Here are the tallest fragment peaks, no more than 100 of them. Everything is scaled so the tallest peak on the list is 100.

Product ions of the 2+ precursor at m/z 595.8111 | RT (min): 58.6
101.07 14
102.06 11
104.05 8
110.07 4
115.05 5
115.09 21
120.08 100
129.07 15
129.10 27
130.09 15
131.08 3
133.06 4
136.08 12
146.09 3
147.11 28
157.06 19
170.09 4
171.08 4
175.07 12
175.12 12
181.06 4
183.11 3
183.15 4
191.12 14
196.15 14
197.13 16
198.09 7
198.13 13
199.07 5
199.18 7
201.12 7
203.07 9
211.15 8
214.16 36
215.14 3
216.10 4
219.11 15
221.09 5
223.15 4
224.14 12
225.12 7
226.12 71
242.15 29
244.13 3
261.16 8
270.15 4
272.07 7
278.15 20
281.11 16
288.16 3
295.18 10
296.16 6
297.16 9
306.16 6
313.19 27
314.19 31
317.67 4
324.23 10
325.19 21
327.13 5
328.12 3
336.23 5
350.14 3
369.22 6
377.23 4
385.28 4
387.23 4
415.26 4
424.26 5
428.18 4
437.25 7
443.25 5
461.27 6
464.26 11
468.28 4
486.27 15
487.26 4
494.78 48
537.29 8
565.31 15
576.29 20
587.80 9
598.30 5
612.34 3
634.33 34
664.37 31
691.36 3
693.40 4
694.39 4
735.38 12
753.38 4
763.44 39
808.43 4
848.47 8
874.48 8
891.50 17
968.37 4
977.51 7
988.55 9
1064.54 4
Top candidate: SDPQVVTSVMK
Estimated confidence: 0.99
Modifications: none
Molecular formula: C50H87N13O18S
Neutral mass: 1189.608 Da
Order not shown by the fragments: S1-D2
Peak labels:
m/z 147.11: y1 +K
m/z 278.15: y2 +M
m/z 377.23: y3 +V
m/z 464.26: y4 +S
m/z 565.31: y5 +T
m/z 664.37: y6 +V
m/z 763.44: y7 +V
m/z 891.50: y8 +Q
m/z 988.55: y9 +P
m/z 494.78: y9²⁺
m/z 203.07: b2 +SD
m/z 428.18: b4 +PQ
m/z 129.10: y1-H2O
m/z 130.09: y1-NH3
m/z 874.48: y8-NH3
m/z 437.25: y8-H2O²⁺
m/z 486.27: y9-NH3²⁺
m/z 175.07: a2
m/z 270.15: internal VTS-H2O
m/z 288.16: internal VTS
m/z 325.19: internal PQV
m/z 424.26: internal PQVV
m/z 612.34: internal PQVVTS
m/z 101.07: imm(Q)
m/z 104.05: imm(M)

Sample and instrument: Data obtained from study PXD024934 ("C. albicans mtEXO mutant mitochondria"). Species of origin: Candida albicans. The sample: material: isolated mitochondria; extract: FASP trypsin digest. For digestion, trypsin was used. Instrument used: LTQ Orbitrap Elite. Fragmentation used: HCD.